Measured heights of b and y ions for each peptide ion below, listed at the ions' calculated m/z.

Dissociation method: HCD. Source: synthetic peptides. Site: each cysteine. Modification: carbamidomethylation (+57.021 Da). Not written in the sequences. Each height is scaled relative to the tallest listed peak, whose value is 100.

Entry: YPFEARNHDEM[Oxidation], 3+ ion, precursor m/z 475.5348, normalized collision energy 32
166.053 93 y1
261.123 11 b2
295.096 12 y2
410.123 6 y3
439.711 4 b7^2+
444.685 14 y7^2+
509.206 20 y8^2+
547.182 8 y4
565.754 11 b9^2+
582.741 95 y9^2+
631.267 100 y10^2+
661.225 5 y5
817.326 5 y6
888.363 14 y7
1017.405 25 y8
1164.474 13 y9

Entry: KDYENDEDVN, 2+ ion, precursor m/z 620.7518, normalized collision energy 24
133.061 100 y1
232.129 13 y2
244.129 2 b2
347.156 2 y3
407.193 3 b3
447.677 2 b7^2+
505.191 18 b8^2+
536.235 6 b4
554.725 6 b9^2+
591.226 1 y5
650.278 3 b5
705.269 1 y6
765.305 5 b6
894.348 9 b7
1009.375 62 b8
1108.443 85 b9

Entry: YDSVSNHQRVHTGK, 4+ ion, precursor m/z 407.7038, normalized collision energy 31
147.113 7 y1
204.134 9 y2
279.098 9 b2
305.182 15 y3
349.209 1 y6^2+
359.528 2 y9^3+
366.130 2 b3
388.539 11 y10^3+
413.238 8 y7^2+
421.562 9 y11^3+
442.241 5 y4
450.573 9 y12^3+
481.768 20 y8^2+
488.915 8 y13^3+
538.789 12 y9^2+
582.305 100 y10^2+
593.784 1 b10^2+
631.839 28 y11^2+
675.355 4 y12^2+
697.410 4 y6
825.469 7 y7
962.528 2 y8

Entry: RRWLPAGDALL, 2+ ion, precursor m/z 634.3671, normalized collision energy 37
132.102 3 y1
245.186 5 y2
313.210 1 b2
390.735 1 b6^2+
419.246 2 b7^2+
476.759 100 b8^2+
512.278 19 b9^2+
568.820 8 b10^2+
612.373 2 b4
656.361 3 y7
952.511 1 b8
1023.548 3 b9

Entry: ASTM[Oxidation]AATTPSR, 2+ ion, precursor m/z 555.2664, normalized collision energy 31
159.076 3 b2
175.119 3 y1
359.204 33 y3
407.159 7 b4
425.708 17 y8^2+
460.251 25 y4
476.232 17 y9^2+
478.197 8 b5
519.748 2 y10^2+
549.234 2 b6
561.299 58 y5
632.336 89 y6
703.373 100 y7
850.409 27 y8
951.456 3 y9

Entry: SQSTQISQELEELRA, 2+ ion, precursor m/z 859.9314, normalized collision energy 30
216.098 51 b2
246.156 14 y2
303.130 15 b3
359.240 15 y3
404.178 4 b4
430.230 6 y7^2+
488.283 15 y4
532.236 13 b5
617.325 20 y5
730.409 15 y6
732.352 2 b7
987.511 18 y8
1074.543 100 y9
1187.627 42 y10
1315.685 19 y11
1416.733 12 y12
1503.765 22 y13

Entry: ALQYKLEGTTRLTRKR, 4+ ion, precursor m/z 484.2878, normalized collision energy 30
175.119 15 y1
185.128 23 b2
313.187 10 b3
363.560 18 y9^3+
406.574 3 y10^3+
444.269 17 y11^3+
476.250 2 b4
486.967 33 y12^3+
541.321 100 y13^3+
544.836 13 y9^2+
584.008 73 y14^3+
587.344 7 b15^3+
609.357 17 y10^2+
621.702 18 y15^3+
665.899 38 y11^2+
729.947 15 y12^2+
811.478 7 y13^2+

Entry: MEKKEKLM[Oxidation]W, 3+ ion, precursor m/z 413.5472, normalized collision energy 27
205.097 50 y1
259.144 1 b4^2+
261.090 18 b2
323.665 4 b5^2+
352.133 11 y2
425.728 5 y6^2+
444.255 11 b7^2+
465.217 3 y3
489.776 39 y7^2+
517.280 8 b4
517.772 46 b8^2+
554.297 100 y8^2+
593.312 8 y4
722.354 13 y5
850.449 14 y6
887.502 3 b7